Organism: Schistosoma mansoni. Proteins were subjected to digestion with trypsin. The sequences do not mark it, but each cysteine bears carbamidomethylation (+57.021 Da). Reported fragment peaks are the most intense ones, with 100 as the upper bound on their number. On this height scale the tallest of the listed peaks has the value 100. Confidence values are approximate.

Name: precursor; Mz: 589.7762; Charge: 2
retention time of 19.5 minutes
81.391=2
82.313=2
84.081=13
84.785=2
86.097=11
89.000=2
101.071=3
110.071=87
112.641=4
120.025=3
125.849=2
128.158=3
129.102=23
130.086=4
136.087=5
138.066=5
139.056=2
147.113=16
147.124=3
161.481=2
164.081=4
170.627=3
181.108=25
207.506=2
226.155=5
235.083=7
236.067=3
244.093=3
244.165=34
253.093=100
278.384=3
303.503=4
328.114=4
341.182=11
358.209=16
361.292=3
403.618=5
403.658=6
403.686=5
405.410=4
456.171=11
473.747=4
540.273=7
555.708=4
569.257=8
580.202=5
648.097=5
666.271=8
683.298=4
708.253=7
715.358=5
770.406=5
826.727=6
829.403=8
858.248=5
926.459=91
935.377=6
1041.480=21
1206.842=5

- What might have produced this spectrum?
  1) HDPDDQLNPK | 99%

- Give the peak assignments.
  imm(K-NH3) = 84.081 | imm(L/I) = 86.097 | imm(Q) = 101.071 | imm(H) = 110.071 | y1-H2O = 129.102 | y1-NH3 = 130.086 | y1 = 147.113 | y2-H2O = 226.155 | b2-H2O = 235.083 | DQ internal = 244.093 | y2 = 244.165 | b2 = 253.093 | DPD internal = 328.114 | y3-NH3 = 341.182 | y3 = 358.209 | PDDQ internal = 456.171 | PDDQL internal = 569.257 | b5 = 580.202 | PDDQLN internal = 683.298 | b6 = 708.253 | y7 = 829.403 | y8 = 926.459 | b8 = 935.377 | y9 = 1041.480